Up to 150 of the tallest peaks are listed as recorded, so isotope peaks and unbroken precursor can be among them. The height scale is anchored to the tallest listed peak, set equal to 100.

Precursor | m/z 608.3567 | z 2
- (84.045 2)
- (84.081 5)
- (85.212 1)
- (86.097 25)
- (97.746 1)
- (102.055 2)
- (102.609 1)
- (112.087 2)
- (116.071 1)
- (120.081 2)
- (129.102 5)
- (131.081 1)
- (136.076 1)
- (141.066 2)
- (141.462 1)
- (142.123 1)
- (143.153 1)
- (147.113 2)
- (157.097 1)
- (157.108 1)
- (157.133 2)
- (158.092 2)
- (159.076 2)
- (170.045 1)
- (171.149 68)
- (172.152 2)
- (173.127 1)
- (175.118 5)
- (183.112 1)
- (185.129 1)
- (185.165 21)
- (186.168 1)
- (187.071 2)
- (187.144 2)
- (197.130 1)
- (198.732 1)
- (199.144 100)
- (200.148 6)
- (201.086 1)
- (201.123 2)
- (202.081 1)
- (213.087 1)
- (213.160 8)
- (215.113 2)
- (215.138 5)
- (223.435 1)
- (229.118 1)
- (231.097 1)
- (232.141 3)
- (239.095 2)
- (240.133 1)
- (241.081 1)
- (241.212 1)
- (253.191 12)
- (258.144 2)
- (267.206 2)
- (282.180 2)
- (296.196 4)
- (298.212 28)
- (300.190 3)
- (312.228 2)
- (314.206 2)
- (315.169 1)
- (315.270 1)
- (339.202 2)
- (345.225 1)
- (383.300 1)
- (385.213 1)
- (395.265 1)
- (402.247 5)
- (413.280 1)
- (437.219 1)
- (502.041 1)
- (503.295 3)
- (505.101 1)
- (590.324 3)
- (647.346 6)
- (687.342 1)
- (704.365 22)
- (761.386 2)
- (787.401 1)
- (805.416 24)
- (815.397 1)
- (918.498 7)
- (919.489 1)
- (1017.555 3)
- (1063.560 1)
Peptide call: VVVITGGSTGLGR - 99%
Mods: none
Precursor mass error: +0.5 ppm
Intensity explained: 82%
Cleavages seen: 11 of 12
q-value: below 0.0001
Annotation: 175.12 = y1, 232.14 = y2, 345.23 = y3, 402.25 = y4, 503.30 = y5, 590.32 = y6, 647.35 = y7, 704.37 = y8, 805.42 = y9, 918.50 = y10, 1017.56 = y11, 199.14 = b2, 298.21 = b3, 157.11 = y1-H2O, 158.09 = y1-NH3, 215.11 = y2-NH3, 385.21 = y4-NH3, 315.17 = y7-H2O²⁺, 687.34 = y8-NH3, 787.40 = y9-H2O, 171.15 = a2, 131.08 = int(TG-CO), 141.07 = int(TG-H2O), 159.08 = int(TG), 185.17 = int(VI-CO), 187.14 = int(IT-CO), 197.13 = int(IT-H2O), 202.08 = int(GGS), 213.16 = int(VI), 215.14 = int(IT), 296.20 = int(VIT-H2O), 312.23 = int(VVI), 314.21 = int(VIT), 86.10 = imm. L/I, 112.09 = imm. R-NH3, 172.15 = a2 M+1, 186.17 = int(VI-CO) M+1, 200.15 = b2 M+1

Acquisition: Biological source: Priestia megaterium NBRC 15308 = ATCC 14581. Experimental condition: strain: NBRC 15308 (ATCC 14581). Proteolysis: trypsin. Instrument for these spectra: Q Exactive.